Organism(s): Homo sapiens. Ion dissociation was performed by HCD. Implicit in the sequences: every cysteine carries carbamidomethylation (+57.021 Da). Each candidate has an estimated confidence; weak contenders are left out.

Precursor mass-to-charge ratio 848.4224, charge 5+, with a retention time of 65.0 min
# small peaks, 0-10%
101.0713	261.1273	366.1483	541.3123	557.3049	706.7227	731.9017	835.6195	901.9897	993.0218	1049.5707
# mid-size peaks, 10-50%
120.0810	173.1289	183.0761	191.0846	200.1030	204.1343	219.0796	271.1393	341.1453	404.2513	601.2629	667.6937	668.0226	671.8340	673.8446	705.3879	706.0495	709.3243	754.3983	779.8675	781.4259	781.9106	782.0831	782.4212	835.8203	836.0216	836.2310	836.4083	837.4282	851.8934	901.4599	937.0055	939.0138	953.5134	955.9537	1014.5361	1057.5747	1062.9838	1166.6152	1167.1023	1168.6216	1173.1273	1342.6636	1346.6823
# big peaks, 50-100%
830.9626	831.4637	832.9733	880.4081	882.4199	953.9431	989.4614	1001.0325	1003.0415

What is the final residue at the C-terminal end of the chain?
Lysine, written K.

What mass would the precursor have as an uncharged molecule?
Result 4237.076 Da; calc: (m/z − 1.00728) × 5.

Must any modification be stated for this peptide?
Yes, specifically oxidation on M21.

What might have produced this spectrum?
AQATGKPPQYIAVHVVPDQLM[+15.9949]AFGGSSEPCALCSLHSIGK [0.98]

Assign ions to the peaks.
204.1343 is y2 | 404.2513 is y4 | 541.3123 is y5 | 901.4599 is y8 | 1014.5361 is y9 | 1342.6636 is y12 | 671.8340 is y12^2 | 779.8675 is y14^2 | 851.8934 is y16^2 | 880.4081 is y17^2 | 953.9431 is y18^2 | 989.4614 is y19^2 | 1062.9838 is y20^2 | 200.1030 is b2 | 271.1393 is b3 | 557.3049 is b6 | 731.9017 is b14^2 | 781.4259 is b15^2 | 830.9626 is b16^2 | 937.0055 is b18^2 | 1001.0325 is b19^2 | 667.6937 is b19^3 | 1057.5747 is b20^2 | 705.3879 is b20^3 | 754.3983 is b21^3 | 1166.6152 is b22^2 | 183.0761 is b2-NH3 | 835.6195 is prec-CH4SO^5 | 191.0846 is internal M[+15.9949]A-CO | 219.0796 is internal M[+15.9949]A | 261.1273 is internal LM[+15.9949] | 341.1453 is internal PDQ | 366.1483 is internal M[+15.9949]AF | 601.2629 is internal PDQLM[+15.9949] | 101.0713 is imm. Q | 120.0810 is imm. F | 668.0226 is b19^3 M+1 | 831.4637 is b16^2 M+1 | 835.8203 is prec-CH4SO^5 M+1 | 836.0216 is prec-CH4SO^5 M+2

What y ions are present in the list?
y2, y4, y5, y8, y9, y12, y14, y16, y17, y18, y19 and y20.

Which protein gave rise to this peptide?
Macrophage migration inhibitory factor (MIF, P14174), residues 28 to 67.

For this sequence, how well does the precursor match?
The expected m/z is 848.4224, making the error -0.1 ppm.